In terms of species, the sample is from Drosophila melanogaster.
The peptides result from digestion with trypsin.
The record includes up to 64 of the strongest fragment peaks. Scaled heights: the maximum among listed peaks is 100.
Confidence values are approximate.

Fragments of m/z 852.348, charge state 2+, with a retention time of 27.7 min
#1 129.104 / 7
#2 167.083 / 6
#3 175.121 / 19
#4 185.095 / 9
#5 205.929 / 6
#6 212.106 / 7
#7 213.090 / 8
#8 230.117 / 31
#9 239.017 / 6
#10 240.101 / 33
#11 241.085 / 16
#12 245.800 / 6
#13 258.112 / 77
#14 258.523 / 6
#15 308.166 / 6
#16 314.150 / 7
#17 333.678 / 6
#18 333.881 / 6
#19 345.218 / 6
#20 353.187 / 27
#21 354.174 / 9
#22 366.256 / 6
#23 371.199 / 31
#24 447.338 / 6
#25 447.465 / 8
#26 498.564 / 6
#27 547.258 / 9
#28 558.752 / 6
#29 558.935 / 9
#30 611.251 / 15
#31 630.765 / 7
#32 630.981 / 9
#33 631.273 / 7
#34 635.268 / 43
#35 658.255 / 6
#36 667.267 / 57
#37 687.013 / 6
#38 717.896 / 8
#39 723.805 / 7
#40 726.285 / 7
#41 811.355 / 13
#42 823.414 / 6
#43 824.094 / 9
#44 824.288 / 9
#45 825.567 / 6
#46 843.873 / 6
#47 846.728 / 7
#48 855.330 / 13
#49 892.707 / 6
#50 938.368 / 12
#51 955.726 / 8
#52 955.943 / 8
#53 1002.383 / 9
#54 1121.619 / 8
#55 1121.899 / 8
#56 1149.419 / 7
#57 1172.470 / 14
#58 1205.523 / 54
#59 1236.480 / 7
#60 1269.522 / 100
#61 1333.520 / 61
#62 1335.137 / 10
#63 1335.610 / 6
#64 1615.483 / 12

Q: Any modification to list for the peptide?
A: Yes. Modification(s): oxidation on M7 and oxidation on M10.

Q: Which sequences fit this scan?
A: QEIPSFM[+15.9949]EDM[+15.9949]SSDR
Confidence in the match: 99%
Close rivals: none

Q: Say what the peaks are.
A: 175.12 -> y1; 611.25 -> y5; 726.29 -> y6; 855.33 -> y7; 1002.38 -> y8; 1149.42 -> y9; 1236.48 -> y10; 1333.52 -> y11; 667.27 -> y11²⁺; 723.81 -> y12²⁺; 258.11 -> b2; 371.20 -> b3; 547.26 -> y5-CH4SO; 938.37 -> y8-CH4SO; 1172.47 -> y10-CH4SO; 1269.52 -> y11-CH4SO; 635.27 -> y11-CH4SO²⁺; 658.26 -> y11-H2O²⁺; 240.10 -> b2-H2O; 241.09 -> b2-NH3; 353.19 -> b3-H2O; 354.17 -> b3-NH3; 230.12 -> a2; 167.08 -> int PS-H2O; 185.10 -> int PS

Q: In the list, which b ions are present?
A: b2 and b3.

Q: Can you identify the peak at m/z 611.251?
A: The signal at m/z 611.251 is annotated y5: the last 5 residues (MSSDR), charge 1+.

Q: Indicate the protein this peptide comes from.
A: ATP-dependent RNA helicase bel (bel, Q9VHP0), residues 683 to 696 (not unique: other genes encoding it, 1).

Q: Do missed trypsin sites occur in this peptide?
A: None were missed.